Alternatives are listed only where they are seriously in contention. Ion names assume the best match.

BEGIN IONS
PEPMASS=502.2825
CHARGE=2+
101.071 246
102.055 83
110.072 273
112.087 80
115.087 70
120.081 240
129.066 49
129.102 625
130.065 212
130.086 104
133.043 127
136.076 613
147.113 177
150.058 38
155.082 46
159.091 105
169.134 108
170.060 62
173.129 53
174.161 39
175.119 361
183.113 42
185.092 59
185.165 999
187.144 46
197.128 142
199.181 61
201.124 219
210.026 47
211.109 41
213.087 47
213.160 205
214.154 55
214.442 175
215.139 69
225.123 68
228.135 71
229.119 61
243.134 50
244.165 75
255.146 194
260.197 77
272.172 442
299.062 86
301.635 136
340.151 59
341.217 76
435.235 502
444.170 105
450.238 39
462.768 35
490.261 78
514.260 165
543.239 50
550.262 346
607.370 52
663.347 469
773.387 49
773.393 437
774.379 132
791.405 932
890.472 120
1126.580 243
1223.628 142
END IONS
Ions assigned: imm. Q (101.071), imm. R-NH3 (112.087), imm. Y (136.076), y1 (175.119), a2 (185.165), internal LD-CO (201.124), b2 (213.160), internal VQ (228.135), internal LD (229.119), y2-NH3 (255.146), y2 (272.172), b3 (341.217), y3 (435.235), y4 (550.262), y5 (663.347), y6-H2O (773.393), y6-NH3 (774.379), y6 (791.405), y7 (890.472)
Leading candidate: LVQLDYPR
Assignment confidence: 99%
Also possible: none
Molecular formula: C46H74N12O13 | Calculated monoisotopic mass: 1002.5498 Da | Precursor mass error: +0.6 ppm | Intensity explained: 58% | Bond coverage: 7 of 7 | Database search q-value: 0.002 | Measured neutral mass: 1002.550 Da

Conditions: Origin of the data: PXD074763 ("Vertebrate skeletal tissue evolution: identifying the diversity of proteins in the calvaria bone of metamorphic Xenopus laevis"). organism=Xenopus laevis. Sample details: material: calvaria bone (frontoparietal); time: stage NF60 (metamorphic tadpole). Proteolytic enzyme: trypsin. Acquired on Q Exactive HF-X. Fragment peaks have been charge-reduced to 1+ wherever their charge could be determined.